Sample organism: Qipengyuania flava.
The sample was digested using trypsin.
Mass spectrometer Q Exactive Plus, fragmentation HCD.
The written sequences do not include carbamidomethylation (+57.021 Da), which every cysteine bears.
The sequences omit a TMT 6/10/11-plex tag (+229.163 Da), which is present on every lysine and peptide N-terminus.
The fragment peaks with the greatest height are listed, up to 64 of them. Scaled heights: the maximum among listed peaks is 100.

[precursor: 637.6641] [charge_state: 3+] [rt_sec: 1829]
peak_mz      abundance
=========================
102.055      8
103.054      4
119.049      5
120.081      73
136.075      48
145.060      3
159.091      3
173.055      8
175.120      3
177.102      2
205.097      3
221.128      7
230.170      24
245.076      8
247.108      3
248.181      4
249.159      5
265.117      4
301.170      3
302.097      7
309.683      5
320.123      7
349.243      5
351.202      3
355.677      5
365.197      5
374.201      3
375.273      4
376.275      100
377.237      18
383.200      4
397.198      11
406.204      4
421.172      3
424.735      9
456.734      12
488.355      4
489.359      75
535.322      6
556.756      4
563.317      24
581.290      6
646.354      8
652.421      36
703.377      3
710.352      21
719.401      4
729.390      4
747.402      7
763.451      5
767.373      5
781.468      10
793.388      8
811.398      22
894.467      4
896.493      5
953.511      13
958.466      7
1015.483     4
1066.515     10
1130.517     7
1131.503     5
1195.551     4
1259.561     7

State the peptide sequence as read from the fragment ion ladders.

The precursor at m/z 637.6641 with charge 3+ has a neutral mass of 1909.970 Da.

The y ions, taken from the C-terminus, build up from water plus a proton (19.018):
y1 376.275: +357.257 = K(+229.16)
y2 489.359: +113.084 = L/I
y3 652.421: +163.062 = Y
y4 781.468: +129.047 = E
y5 896.493: +115.025 = D
y6 953.511: +57.018 = G
MH+ - last y ion: 957.47 = residues not identified by this step

The b-ion series, read from the N-terminus, with a start of 1.007 (one proton):
b1 377.237: +376.230 = F with the terminal +229.16
b2 563.317: +186.080 = W
b3 710.352: +147.035 = M(+15.99)
b4 811.398: +101.046 = T
b5 958.466: +147.068 = F
b6 1015.483: +57.017 = G
b7 1130.517: +115.034 = D
b8 1259.561: +129.044 = E
MH+ less water exceeds the last b ion by 633.41, corresponding to residues not identified by this step

The matching peptide is FWM[Oxidation]TFGDEYIK; 1909.969 Da is its calculated mass. The steps do not tell L from I, so the letters chosen there are not shown by the ladders.

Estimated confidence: 99%
Fragment matches:
  102.06 imm(E)
  120.08 imm(F)
  136.08 imm(Y)
  145.06 int(GD-CO)
  159.09 imm(W)
  173.06 int(GD)
  177.10 int(FG-CO)
  205.10 int(FG)
  230.17 intact tag
  245.08 int(DE)
  302.10 int(GDE)
  320.12 int(FGD)
  349.24 a1
  376.28 y1
  377.24 b1
  421.17 int(TFGD)
  489.36 y2
  535.32 a2
  563.32 b2
  646.35 b3-CH4SO
  652.42 y3
  710.35 b3
  747.40 b4-CH4SO
  763.45 y4-H2O
  781.47 y4
  793.39 b4-H2O
  811.40 b4
  894.47 b5-CH4SO
  896.49 y5
  953.51 y6
  958.47 b5
  1015.48 b6
  1066.52 b7-CH4SO
  1130.52 b7
  1195.55 b8-CH4SO
  1259.56 b8